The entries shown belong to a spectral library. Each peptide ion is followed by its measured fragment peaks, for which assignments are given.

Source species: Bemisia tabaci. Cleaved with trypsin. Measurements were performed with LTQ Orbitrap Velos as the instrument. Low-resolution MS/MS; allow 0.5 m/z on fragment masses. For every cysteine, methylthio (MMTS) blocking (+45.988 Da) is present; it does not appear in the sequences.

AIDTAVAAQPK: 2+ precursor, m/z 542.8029
'157.18','2' <a2>
'185.14','5' <b2>
'214.13','2'
'226.23','2'
'244.20','23' <y2>
'300.30','6'
'354.56','9'
'355.50','9'
'359.50','5'
'372.50','41'
'373.45','3'
'387.48','1'
'401.45','9'
'428.48','2'
'442.02','2'
'443.41','42' <y4>
'444.42','7' <y4 13C>
'451.04','2'
'454.35','20' <b5-H2O>
'455.43','3' <b5-H2O 13C>
'458.45','4'
'472.33','48' <b5>
'473.30','5' <b5 13C>
'508.23','1'
'510.56','2'
'514.30','57' <y5>
'515.35','6' <y5 13C>
'524.26','2'
'525.15','4'
'526.18','2'
'529.21','4'
'530.10','1'
'530.85','4'
'533.83','100' <precursor-H2O(2+)>
'534.75','2'
'553.29','6' <b6-H2O>
'571.28','31' <b6>
'572.30','3' <b6 13C>
'585.39','2'
'600.33','4'
'613.36','92' <y6>
'614.34','15' <y6 13C>
'624.32','6' <b7-H2O>
'642.32','35' <b7>
'643.37','3' <b7 13C>
'684.38','17' <y7>
'685.39','3'
'695.32','6' <b8-H2O>
'706.68','1'
'707.34','2'
'713.35','56' <b8>
'714.31','9' <b8 13C>
'770.41','2'
'785.41','12' <y8>
'786.35','3' <y8 13C>
'789.45','3'
'823.29','3'
'841.35','44' <b9>
'842.34','10' <b9 13C>
'870.43','4'
'882.28','2'
'883.44','4' <y9-NH3>
'900.36','38' <y9>
'901.38','7' <y9 13C>
Probability correct: 0.99

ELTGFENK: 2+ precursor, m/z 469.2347
'197.14','3'
'215.15','2' <a2>
'225.17','5' <b2-H2O>
'243.18','3'
'244.23','1'
'261.25','6' <y2>
'298.22','1'
'326.44','14'
'327.48','2'
'337.27','1'
'339.49','2'
'340.21','1'
'344.50','1'
'348.60','33' <y6(2+)>
'362.72','2'
'365.47','3'
'372.51','4'
'373.50','2'
'383.49','8'
'390.48','38' <y3>
'391.50','3' <y3 13C>
'433.97','2'
'437.98','2'
'442.92','8'
'448.41','2'
'451.62','68'
'452.34','8'
'460.44','100' <precursor-H2O(2+)>
'502.25','10'
'503.24','2'
'529.20','1'
'530.21','30' <b5-H2O>
'531.20','5' <b5-H2O 13C>
'533.23','1'
'537.21','10' <y4>
'538.22','2' <y4 13C>
'561.79','4'
'577.21','3' <y5-NH3>
'594.29','28' <y5>
'595.28','6' <y5 13C>
'617.35','1'
'625.27','1'
'641.37','1'
'659.27','5' <b6-H2O>
'660.24','2' <b6-H2O 13C>
'677.37','2'
'678.28','6' <y6-NH3>
'679.36','2' <y6-NH3 13C>
'695.35','19' <y6>
'696.31','4' <y6 13C>
'773.28','3' <b7-H2O>
Probability correct: 0.99

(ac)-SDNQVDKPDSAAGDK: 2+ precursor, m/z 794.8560
'319.45','5'
'323.42','7'
'341.41','14'
'358.39','4'
'359.47','5'
'376.48','4'
'390.38','5' <y4>
'452.25','6'
'469.24','6' <b4-H2O>
'470.33','12' <b4-NH3>
'487.23','31' <b4>
'488.31','6' <b4 13C>
'524.19','5'
'548.26','34' <y6>
'549.29','6' <y6 13C>
'551.26','4'
'552.21','6'
'568.11','4' <b5-H2O>
'569.20','7' <b5-NH3>
'570.30','5'
'586.24','17' <b5>
'587.24','4' <b5 13C>
'607.04','8'
'609.23','4'
'614.10','5'
'615.57','4'
'663.38','8' <y7>
'664.32','12'
'666.24','5'
'667.26','4'
'672.95','59' <y13(2+)>
'683.26','4' <b6-H2O>
'684.29','7' <b6-NH3>
'685.26','4'
'730.51','11' <y14(2+)>
'742.33','9' <y8-H2O>
'743.33','4'
'760.33','100' <y8>
'761.39','25' <y8 13C>
'763.77','7'
'764.47','5'
'772.72','29'
'773.46','10'
'777.18','22'
'777.92','7'
'785.69','37' <precursor-H2O(2+)>
'786.46','33'
'870.45','4' <y9-H2O>
'871.49','4'
'888.37','64' <y9>
'889.40','19' <y9 13C>
'979.43','9'
'980.42','5'
'985.50','5' <y10-H2O>
'1003.35','50' <y10>
'1004.42','20' <y10 13C>
'1041.26','29' <b9>
'1042.27','8' <b9 13C>
'1084.51','4' <y11-H2O>
'1102.37','25' <y11>
'1103.40','16' <y11 13C>
'1442.42','13' <b14>
'1443.42','7' <b14 13C>
'1460.48','3'
Probability correct: 0.99

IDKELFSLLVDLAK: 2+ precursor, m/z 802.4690
'331.50','11'
'446.46','18'
'468.42','9'
'486.33','27' <b4>
'518.33','7'
'545.31','18' <y5>
'581.31','12' <b5-H2O>
'599.33','34' <b5>
'600.47','8' <b5 13C>
'658.46','28' <y6>
'659.51','7' <y6 13C>
'688.59','92' <y12(2+)>
'728.45','15' <b6-H2O>
'729.57','6' <b6-H2O 13C>
'746.25','62' <b6>
'747.35','12' <b6 13C>
'754.39','8' <y7-NH3>
'757.43','6'
'771.44','26' <y7>
'772.61','12' <y7 13C>
'775.33','8'
'776.21','8'
'779.62','8'
'783.64','6'
'784.36','15'
'785.26','14'
'787.94','10'
'790.25','18'
'791.46','11'
'792.77','10'
'793.62','55' <precursor-H2O(2+)>
'833.40','9' <b7>
'858.49','69' <y8>
'859.49','32' <y8 13C>
'862.15','9'
'894.56','8'
'898.18','11'
'928.38','9' <b8-H2O>
'930.60','11'
'940.34','6'
'946.45','16' <b8>
'947.45','7' <b8 13C>
'953.65','7'
'954.54','7'
'956.42','9'
'987.32','6'
'1005.46','100' <y9>
'1006.47','43' <y9 13C>
'1028.20','6'
'1031.47','7' <a9>
'1059.43','19' <b9>
'1060.52','9' <b9 13C>
'1071.57','6'
'1118.54','69' <y10>
'1119.61','30' <y10 13C>
'1158.53','14' <b10>
'1159.59','9' <b10 13C>
'1247.58','47' <y11>
'1248.56','25' <y11 13C>
'1273.60','12' <b11>
'1274.54','10' <b11 13C>
'1386.55','6' <b12>
'1387.66','6' <b12 13C>
'1457.67','11' <b13>
Probability correct: 0.99